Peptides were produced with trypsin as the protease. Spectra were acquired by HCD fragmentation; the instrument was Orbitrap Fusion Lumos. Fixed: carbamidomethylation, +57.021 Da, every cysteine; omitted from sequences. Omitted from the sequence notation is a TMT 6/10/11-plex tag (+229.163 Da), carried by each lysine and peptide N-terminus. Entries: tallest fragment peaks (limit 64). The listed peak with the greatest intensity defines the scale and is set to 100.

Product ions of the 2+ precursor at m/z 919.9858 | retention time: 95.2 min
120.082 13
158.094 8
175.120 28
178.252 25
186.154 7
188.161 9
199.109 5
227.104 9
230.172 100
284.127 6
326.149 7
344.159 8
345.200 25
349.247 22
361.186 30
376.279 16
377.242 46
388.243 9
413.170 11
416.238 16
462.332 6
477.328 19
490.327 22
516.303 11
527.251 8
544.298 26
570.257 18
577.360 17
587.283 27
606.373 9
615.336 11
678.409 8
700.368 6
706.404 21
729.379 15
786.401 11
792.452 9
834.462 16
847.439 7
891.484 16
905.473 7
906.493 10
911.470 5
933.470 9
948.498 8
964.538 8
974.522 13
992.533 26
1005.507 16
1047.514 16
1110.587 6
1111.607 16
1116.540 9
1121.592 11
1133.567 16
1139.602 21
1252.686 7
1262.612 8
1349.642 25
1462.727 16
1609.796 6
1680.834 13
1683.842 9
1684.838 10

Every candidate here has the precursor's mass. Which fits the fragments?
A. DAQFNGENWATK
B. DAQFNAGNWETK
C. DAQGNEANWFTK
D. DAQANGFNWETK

D fits best. Matched b and y fragment ions: 5 for A, 10 for B, 5 for C and 14 for D.

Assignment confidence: confident, 99%
Peak identities: 376.28 (y(1)+), 477.33 (y(2)+), 606.37 (y(3)+), 792.45 (y(4)+), 906.49 (y(5)+), 1110.59 (y(7)+), 345.20 (b(1)+), 416.24 (b(2)+), 544.30 (b(3)+), 615.34 (b(4)+), 729.38 (b(5)+), 786.40 (b(6)+), 933.47 (b(7)+), 1047.51 (b(8)+), 388.24 (a(2)+), 516.30 (a(3)+), 905.47 (a(7)+), 911.47 (p-NH3++), 120.08 (immonium F), 230.17 (intact tag)